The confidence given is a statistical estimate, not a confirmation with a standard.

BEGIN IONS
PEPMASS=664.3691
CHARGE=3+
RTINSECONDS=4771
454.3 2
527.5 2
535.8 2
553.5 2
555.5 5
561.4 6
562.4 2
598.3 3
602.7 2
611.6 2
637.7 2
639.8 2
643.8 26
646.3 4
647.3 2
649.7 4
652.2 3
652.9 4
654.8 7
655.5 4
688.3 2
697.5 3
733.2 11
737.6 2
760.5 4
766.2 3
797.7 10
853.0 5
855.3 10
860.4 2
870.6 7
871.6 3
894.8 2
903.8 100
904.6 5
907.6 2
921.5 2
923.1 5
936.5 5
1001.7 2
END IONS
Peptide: [Carbamidomethyl]-KPDEIRPLDSEVGILPR
Confidence in the match: tentative
Also possible: K[Carbamidomethyl]PDEIRPLDSEVGILPR [doubtful]
Taxon: Staphylococcus aureus | Observed mass: 1990.085 Da
Ion assignments (best match):
mz,ion
555.5,y5+
870.6,y8+
733.2,y13++
797.7,y14++
855.3,y15++
903.8,y16++
561.4,b9++
871.6,y8+ 13C

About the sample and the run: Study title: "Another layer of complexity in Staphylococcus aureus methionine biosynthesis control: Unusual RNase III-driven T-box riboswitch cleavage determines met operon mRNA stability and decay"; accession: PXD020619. Taxon: Staphylococcus aureus subsp. aureus str. Newman. Sample details: strain: Newman; material: cells; medium: chemically defined medium without methionine; treatment: methionine addition after methionine deprivation; dose: 10 mM methionine; time: 60 min after methionine addition; method: Orbitrap Elite, label-free. Cleavage enzyme: trypsin. Fragmentation was done with CID. Fragment tolerance: 0.5 m/z.